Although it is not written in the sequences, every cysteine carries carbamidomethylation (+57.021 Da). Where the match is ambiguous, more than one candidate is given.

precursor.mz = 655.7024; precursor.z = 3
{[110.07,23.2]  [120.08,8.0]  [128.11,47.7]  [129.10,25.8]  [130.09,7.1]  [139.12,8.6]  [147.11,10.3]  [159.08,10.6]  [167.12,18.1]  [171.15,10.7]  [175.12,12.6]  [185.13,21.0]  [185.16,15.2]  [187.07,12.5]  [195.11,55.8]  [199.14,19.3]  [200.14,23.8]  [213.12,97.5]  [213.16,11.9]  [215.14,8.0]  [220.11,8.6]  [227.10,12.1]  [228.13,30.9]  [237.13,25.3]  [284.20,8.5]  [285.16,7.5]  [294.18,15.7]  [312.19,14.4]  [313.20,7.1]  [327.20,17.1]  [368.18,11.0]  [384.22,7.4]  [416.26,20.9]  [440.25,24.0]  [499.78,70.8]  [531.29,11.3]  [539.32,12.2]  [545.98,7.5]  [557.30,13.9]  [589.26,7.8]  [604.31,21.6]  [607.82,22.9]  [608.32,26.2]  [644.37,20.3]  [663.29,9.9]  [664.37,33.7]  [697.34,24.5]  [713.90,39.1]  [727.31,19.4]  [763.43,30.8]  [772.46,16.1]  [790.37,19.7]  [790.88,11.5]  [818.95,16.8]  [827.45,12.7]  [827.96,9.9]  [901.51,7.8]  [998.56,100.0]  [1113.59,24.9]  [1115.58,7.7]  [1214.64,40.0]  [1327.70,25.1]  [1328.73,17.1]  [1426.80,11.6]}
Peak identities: {"y1 +R": 175.12, "y3 +QI": 416.26, "y4 +D": 531.29, "y5 +L": 644.37, "y6 +K": 772.46, "y7 +E": 901.51, "y8 +P": 998.56, "y8²⁺": 499.78, "y9 +D": 1113.59, "y9²⁺": 557.30, "y10 +T": 1214.64, "y10²⁺": 607.82, "y11 +I": 1327.70, "y11²⁺": 664.37, "y12 +V": 1426.80, "y12²⁺": 713.90, "y13²⁺ +V": 763.43, "b2 +[Acetyl]-LG": 213.12, "b3 +V": 312.19, "b4 +Q": 440.25, "b5 +V": 539.32, "y14-NH3²⁺": 818.95, "b2-H2O": 195.11, "b3-H2O": 294.18, "a1": 128.11, "a2": 185.13, "a3": 284.20, "int. VV-CO": 171.15, "int. VI-CO": 185.16, "int. VV": 199.14, "int. VQ-CO": 200.14, "int. VI": 213.16, "int. IT": 215.14, "int. PE": 227.10, "int. VQ": 228.13, "int. GVQ": 285.16, "int. VQV": 327.20, "int. GVQV": 384.22, "y10²⁺+i": 608.32}
Match: [Acetyl]-LGVQVVITDPEKLDQIR (strong)
Monoisotopic mass: 1964.0942 Da | Share of listed intensity explained: 74% | Protein's organism: Mus musculus

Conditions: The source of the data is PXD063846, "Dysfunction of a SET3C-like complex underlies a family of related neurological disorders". The analysed material came from Mus musculus. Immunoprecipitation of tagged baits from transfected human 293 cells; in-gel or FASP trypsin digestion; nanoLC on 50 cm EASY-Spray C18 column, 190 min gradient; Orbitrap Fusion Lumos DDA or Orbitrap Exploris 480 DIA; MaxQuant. Experimental condition: strain: Flp-In T-REx 293; material: cells; genotype: TBLR1 knockout; treatment: bait: wild-type TBLR1-mCherry. The protein sample was treated with trypsin for digestion. Fragmentation = HCD.